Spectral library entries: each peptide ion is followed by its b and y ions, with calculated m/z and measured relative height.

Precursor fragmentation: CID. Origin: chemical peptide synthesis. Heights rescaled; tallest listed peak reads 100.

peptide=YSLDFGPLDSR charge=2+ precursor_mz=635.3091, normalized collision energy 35
251.103 [13] b2 / 262.151 [24] y2 / 294.161 [3] y5 2+
364.187 [1] b3 / 377.178 [9] y3 / 396.206 [5] y7 2+
453.719 [1] y8 2+ / 479.214 [32] b4 / 490.262 [2] y4
510.261 [21] y9 2+ / 553.777 [12] y10 2+ / 587.315 [44] y5
626.282 [43] b5 / 644.336 [100] y6 / 683.304 [12] b6
780.356 [1] b7 / 791.405 [67] y7 / 893.440 [5] b8
906.432 [49] y8 / 1008.467 [18] b9 / 1019.516 [28] y9
1095.499 [3] b10 / 1106.548 [6] y10

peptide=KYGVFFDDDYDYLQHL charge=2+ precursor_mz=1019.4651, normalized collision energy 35
292.166 [1] b2 / 349.187 [2] b3 / 397.219 [3] y3
448.255 [10] b4 / 486.727 [1] b8 2+ / 510.303 [8] y4
544.240 [1] b9 2+ / 591.259 [1] y9 2+ / 595.324 [11] b5
673.367 [37] y5 / 683.285 [3] b11 2+ / 722.307 [1] y11 2+
742.392 [13] b6 / 764.817 [2] b12 2+ / 788.394 [10] y6
795.841 [2] y12 2+ / 821.359 [4] b13 2+ / 845.375 [2] y13 2+
857.419 [32] b7 / 873.886 [4] y14 2+ / 885.388 [4] b14 2+
951.457 [33] y7 / 953.918 [100] b15 2+ / 955.418 [40] y15 2+
972.446 [29] b8 / 1066.484 [27] y8 / 1087.473 [33] b9
1181.511 [33] y9 / 1250.536 [9] b10 / 1296.538 [24] y10
1365.563 [48] b11 / 1443.606 [33] y11 / 1528.627 [14] b12
1590.675 [39] y12 / 1641.711 [27] b13 / 1689.743 [3] y13
1746.765 [13] y14 / 1769.769 [66] b14 / 1906.828 [1] b15
1909.828 [3] y15

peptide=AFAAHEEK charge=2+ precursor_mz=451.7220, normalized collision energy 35
147.113 [6] y1 / 219.113 [29] b2 / 271.632 [2] y4 2+
276.155 [17] y2 / 290.150 [15] b3 / 307.151 [2] y5 2+
314.148 [1] b6 2+ / 342.669 [38] y6 2+ / 361.187 [5] b4
378.669 [2] b7 2+ / 405.198 [6] y3 / 416.203 [34] y7 2+
498.246 [8] b5 / 542.257 [24] y4 / 613.294 [32] y5
627.289 [38] b6 / 684.331 [100] y6 / 756.331 [17] b7
831.400 [2] y7

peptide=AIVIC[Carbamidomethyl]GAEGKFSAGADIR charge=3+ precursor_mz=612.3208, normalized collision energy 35
175.119 [1] y1 / 185.128 [5] b2 / 202.119 [1] y3 2+
237.637 [1] y4 2+ / 266.148 [1] y5 2+ / 284.197 [11] b3
288.203 [15] y2 / 301.666 [1] y6 2+ / 345.182 [3] y7 2+
397.281 [5] b4 / 403.230 [4] y3 / 418.717 [3] y8 2+
474.267 [7] y4 / 482.764 [2] y9 2+ / 500.268 [6] b10 2+
511.275 [9] y10 2+ / 531.289 [49] y5 / 557.312 [5] b5
573.802 [12] b11 2+ / 575.796 [4] y11 2+ / 602.326 [19] y6
617.318 [1] b12 2+ / 639.826 [15] y13 2+ / 652.837 [19] b13 2+
681.348 [7] b14 2+ / 685.370 [4] b7 / 689.358 [13] y7
716.866 [4] b15 2+ / 719.841 [41] y14 2+ / 774.380 [8] b16 2+
776.383 [54] y15 2+ / 814.413 [4] b8 / 825.917 [100] y16 2+
830.922 [1] b17 2+ / 836.426 [5] y8 / 871.434 [1] b9
882.459 [1] y17 2+ / 964.521 [1] y9 / 999.529 [6] b10
1021.543 [1] y10 / 1146.598 [2] b11 / 1233.630 [1] b12
1278.644 [1] y13 / 1304.667 [1] b13 / 1361.688 [1] b14

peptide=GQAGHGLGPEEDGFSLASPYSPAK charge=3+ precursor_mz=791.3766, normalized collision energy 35
257.124 [1] b3 / 283.153 [1] y5 2+ / 311.159 [1] b7 2+
314.146 [1] b4 / 315.203 [9] y3 / 331.679 [1] y6 2+
388.196 [1] b9 2+ / 402.235 [7] y4 / 410.714 [1] y8 2+
451.205 [1] b5 / 452.717 [1] b10 2+ / 467.256 [1] y9 2+
508.226 [1] b6 / 510.772 [2] y10 2+ / 517.239 [1] b11 2+
565.298 [2] y5 / 574.752 [5] b12 2+ / 584.306 [1] y11 2+
603.263 [4] b13 2+ / 612.817 [1] y12 2+ / 621.310 [5] b7
662.351 [63] y6 / 670.330 [1] y13 2+ / 676.797 [32] b14 2+
678.332 [6] b8 / 720.313 [28] b15 2+ / 734.851 [1] y14 2+
749.383 [100] y7 / 775.385 [1] b9 / 799.373 [2] y15 2+
820.420 [81] y8 / 847.899 [10] y16 2+ / 876.410 [4] y17 2+
904.416 [4] b19 2+ / 904.427 [4] b10 / 932.952 [1] y18 2+
933.504 [23] y9 / 961.463 [1] y19 2+ / 1020.536 [45] y10
1029.992 [37] y20 2+ / 1033.470 [3] b11 / 1077.990 [1] b22 2+
1148.497 [3] b12 / 1158.051 [1] y23 2+ / 1167.604 [3] y11
1205.518 [3] b13 / 1224.626 [3] y12 / 1339.653 [1] y13
1352.587 [3] b14 / 1439.619 [1] b15 / 1552.703 [1] b16
1597.738 [1] y15 / 1623.740 [1] b17 / 1694.791 [1] y16
1710.772 [1] b18

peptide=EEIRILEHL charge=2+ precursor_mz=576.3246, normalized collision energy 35
259.092 [1] b2 / 269.161 [15] y2 / 312.689 [1] y5 2+
321.184 [1] b5 2+ / 372.177 [1] b3 / 390.740 [4] y6 2+
398.203 [6] y3 / 442.248 [1] b7 2+ / 447.282 [36] y7 2+
510.777 [100] b8 2+ / 511.287 [100] y4 / 511.803 [8] y8 2+
528.278 [4] b4 / 624.372 [3] y5 / 641.362 [3] b5
754.446 [16] b6 / 780.473 [2] y6 / 883.488 [50] b7
893.557 [3] y7 / 1020.547 [3] b8 / 1022.599 [1] y8

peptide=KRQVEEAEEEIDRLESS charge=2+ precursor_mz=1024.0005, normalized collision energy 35
285.203 [1] b2 / 322.124 [1] y3 / 413.262 [2] b3
435.209 [1] y4 / 474.735 [1] y8 2+ / 512.330 [4] b4
539.257 [1] y9 2+ / 550.273 [1] b9 2+ / 591.310 [77] y5
603.778 [1] y10 2+ / 641.373 [24] b5 / 671.336 [2] b11 2+
703.818 [1] y12 2+ / 706.337 [5] y6 / 728.849 [3] b12 2+
768.339 [1] y13 2+ / 770.416 [30] b6 / 806.900 [29] b13 2+
819.421 [25] y7 / 841.453 [8] b7 / 863.442 [10] b14 2+
927.963 [100] b15 2+ / 948.463 [31] y8 / 959.953 [27] y16 2+
970.495 [53] b8 / 971.479 [40] b16 2+ / 1077.506 [29] y9
1099.538 [29] b9 / 1206.548 [6] y10 / 1228.580 [25] b10
1277.586 [37] y11 / 1341.664 [6] b11 / 1406.628 [26] y12
1456.691 [91] b12 / 1535.671 [6] y13 / 1612.792 [1] b13
1634.739 [7] y14 / 1762.798 [7] y15 / 1918.899 [1] y16

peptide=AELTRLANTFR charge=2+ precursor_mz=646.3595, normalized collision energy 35
201.087 [4] b2 / 286.164 [1] b5 2+ / 304.661 [1] y5 2+
314.171 [2] b3 / 322.187 [3] y2 / 342.706 [1] b6 2+
361.203 [1] y6 2+ / 378.224 [1] b7 2+ / 415.219 [2] b4
423.235 [4] y3 / 435.246 [1] b8 2+ / 439.254 [2] y7 2+
485.769 [1] b9 2+ / 489.778 [2] y8 2+ / 537.278 [18] y4
546.320 [100] y9 2+ / 559.304 [1] b10 2+ / 571.320 [10] b5
608.315 [19] y5 / 610.841 [2] y10 2+ / 684.404 [4] b6
721.399 [27] y6 / 755.441 [8] b7 / 869.484 [8] b8
877.500 [1] y7 / 970.532 [9] b9 / 978.548 [1] y8
1091.632 [1] y9 / 1117.600 [17] b10